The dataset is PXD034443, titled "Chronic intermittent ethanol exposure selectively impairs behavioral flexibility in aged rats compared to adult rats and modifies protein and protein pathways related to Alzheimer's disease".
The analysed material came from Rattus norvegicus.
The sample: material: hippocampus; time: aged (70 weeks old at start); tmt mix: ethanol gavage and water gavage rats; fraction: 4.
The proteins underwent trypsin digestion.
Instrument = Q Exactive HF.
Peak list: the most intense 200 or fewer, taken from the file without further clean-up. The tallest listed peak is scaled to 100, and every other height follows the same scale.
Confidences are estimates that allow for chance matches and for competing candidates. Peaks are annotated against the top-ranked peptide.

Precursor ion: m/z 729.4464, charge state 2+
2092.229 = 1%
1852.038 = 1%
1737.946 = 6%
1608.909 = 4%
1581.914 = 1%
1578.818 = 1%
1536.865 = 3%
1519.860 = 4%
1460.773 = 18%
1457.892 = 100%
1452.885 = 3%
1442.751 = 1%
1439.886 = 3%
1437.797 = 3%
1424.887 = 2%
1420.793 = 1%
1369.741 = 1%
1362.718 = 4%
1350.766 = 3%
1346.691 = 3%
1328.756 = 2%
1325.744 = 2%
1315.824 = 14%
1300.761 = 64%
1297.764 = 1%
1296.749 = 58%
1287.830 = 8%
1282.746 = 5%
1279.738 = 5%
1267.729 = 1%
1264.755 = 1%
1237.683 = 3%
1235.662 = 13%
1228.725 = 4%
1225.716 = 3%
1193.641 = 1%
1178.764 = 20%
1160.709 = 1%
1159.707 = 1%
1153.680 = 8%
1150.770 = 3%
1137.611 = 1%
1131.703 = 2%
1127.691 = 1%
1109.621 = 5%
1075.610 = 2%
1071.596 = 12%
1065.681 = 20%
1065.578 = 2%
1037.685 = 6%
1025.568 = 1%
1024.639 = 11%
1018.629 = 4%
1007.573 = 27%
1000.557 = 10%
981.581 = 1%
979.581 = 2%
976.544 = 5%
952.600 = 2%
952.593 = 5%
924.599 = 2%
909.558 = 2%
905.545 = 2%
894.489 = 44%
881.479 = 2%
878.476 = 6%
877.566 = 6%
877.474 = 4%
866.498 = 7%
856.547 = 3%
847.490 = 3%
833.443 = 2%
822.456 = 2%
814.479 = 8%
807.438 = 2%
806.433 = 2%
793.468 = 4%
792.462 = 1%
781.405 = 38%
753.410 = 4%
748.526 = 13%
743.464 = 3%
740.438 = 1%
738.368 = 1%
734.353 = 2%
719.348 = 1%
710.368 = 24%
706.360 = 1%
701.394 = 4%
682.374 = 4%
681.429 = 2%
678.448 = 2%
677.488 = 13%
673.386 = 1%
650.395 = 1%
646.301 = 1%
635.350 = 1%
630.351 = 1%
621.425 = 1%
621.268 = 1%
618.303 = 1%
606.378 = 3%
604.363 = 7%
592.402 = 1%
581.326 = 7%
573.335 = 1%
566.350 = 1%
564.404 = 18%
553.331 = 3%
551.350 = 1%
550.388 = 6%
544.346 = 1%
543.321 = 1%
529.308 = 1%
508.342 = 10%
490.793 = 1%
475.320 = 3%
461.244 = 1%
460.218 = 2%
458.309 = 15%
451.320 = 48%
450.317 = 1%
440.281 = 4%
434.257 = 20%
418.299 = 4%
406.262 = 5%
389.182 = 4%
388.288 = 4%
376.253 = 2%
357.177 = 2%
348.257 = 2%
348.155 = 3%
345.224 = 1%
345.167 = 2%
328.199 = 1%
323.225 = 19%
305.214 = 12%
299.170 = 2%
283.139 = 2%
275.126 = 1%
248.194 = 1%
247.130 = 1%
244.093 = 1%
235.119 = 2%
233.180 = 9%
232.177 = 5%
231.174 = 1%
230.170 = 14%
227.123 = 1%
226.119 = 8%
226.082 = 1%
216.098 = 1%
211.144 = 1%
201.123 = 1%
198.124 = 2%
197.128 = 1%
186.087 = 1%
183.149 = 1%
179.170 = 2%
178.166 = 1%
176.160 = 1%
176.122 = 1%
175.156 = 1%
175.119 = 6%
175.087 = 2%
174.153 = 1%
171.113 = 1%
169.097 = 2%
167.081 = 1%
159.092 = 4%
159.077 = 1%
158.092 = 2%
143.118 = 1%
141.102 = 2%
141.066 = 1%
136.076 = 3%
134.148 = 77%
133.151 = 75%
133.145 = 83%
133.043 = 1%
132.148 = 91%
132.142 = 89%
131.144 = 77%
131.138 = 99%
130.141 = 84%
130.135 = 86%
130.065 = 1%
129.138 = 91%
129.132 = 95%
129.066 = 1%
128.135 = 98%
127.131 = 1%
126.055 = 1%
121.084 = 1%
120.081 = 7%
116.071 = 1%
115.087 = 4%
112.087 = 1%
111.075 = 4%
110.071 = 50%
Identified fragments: y1+ +K[TMTpro] 451.320; y2+ +I 564.404; y3+ +L 677.488; y4+ +A 748.526; y5+ +E 877.566; y6+ +F 1024.639; b1+ +[TMTpro]-E 434.257; b2+ +F 581.326; b3+ +E 710.368; b4+ +A 781.405; b5+ +L 894.489; b6+ +I 1007.573; a1+ 406.262; a2+ 553.331; a3+ 682.374; a4+ 753.410; a5+ 866.498; a6+ 979.581; prec+ 1457.892; internal FEA 348.155; immonium F 120.081; intact tag 305.214; reporter ion 127.131; reporter ion 128.135; reporter ion 129.132; reporter ion 129.138; reporter ion 130.135; reporter ion 130.141; reporter ion 131.138; reporter ion 131.144; reporter ion 132.142; reporter ion 132.148; reporter ion 133.145; reporter ion 133.151; reporter ion 134.148; immonium F 13C 121.084
Proposed sequence: [TMTpro]-EFEALIK[TMTpro] (confident)
Mods: a TMTpro tag on the N-terminus and a TMTpro tag on K7; Monoisotopic mass: 1456.8787 Da; Matched intensity: 68%; Backbone bonds with an ion: 6 of 6; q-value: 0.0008; Taxon: Rattus norvegicus; Order taken from the database: none